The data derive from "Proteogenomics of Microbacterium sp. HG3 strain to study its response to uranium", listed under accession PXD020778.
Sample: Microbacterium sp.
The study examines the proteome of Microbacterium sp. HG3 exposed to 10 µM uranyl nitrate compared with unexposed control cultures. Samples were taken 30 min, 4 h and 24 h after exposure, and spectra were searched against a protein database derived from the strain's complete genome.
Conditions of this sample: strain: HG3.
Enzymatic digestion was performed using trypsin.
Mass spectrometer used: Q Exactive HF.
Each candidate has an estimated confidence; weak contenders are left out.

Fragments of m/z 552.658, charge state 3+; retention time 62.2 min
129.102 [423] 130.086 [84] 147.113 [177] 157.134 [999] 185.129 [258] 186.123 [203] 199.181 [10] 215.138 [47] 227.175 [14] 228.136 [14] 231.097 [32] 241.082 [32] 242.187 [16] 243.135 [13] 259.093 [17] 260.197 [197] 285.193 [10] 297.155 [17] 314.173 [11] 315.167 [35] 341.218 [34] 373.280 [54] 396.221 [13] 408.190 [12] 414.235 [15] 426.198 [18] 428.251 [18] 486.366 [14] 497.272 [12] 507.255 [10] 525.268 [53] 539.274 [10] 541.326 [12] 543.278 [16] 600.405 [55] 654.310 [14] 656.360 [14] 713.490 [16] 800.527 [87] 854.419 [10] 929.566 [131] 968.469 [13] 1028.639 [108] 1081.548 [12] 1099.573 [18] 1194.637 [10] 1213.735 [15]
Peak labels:
| m/z | ion |
|---|---|
| 147.11 | y1 |
| 260.20 | y2 |
| 373.28 | y3 |
| 486.37 | y4 |
| 600.41 | y5 |
| 713.49 | y6 |
| 800.53 | y7 |
| 929.57 | y8 |
| 1028.64 | y9 |
| 1213.74 | y11 |
| 185.13 | b2 |
| 314.17 | b3 |
| 129.10 | y1-18 |
| 130.09 | y1-17 |
| 242.19 | y2-18 |
| 157.13 | a2 |
| 186.12 | internal GK |
| 199.18 | internal LI-28 |
| 215.14 | internal LE-28 |
| 227.18 | internal LI |
| 228.14 | internal LN |
| 231.10 | internal EE-28 |
| 241.08 | internal EE-18 |
| 243.14 | internal LE |
| 259.09 | internal EE |
| 285.19 | internal GKV |
| 297.16 | internal EGK-18 |
| 315.17 | internal EGK |
| 341.22 | internal LNL |
| 414.24 | internal EGKV |
| 428.25 | internal SLNL |
Suggested sequence: ALEEGKVESLNLIIK
Est. probability: 0.99
Next best: n/a
Mods: none | Calculated monoisotopic mass: 1654.9505 Da | Intensity explained: 93% | Backbone bonds with an ion: 12 of 14 | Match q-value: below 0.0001 | Stretches of unproven order: A1-L2, G5-K6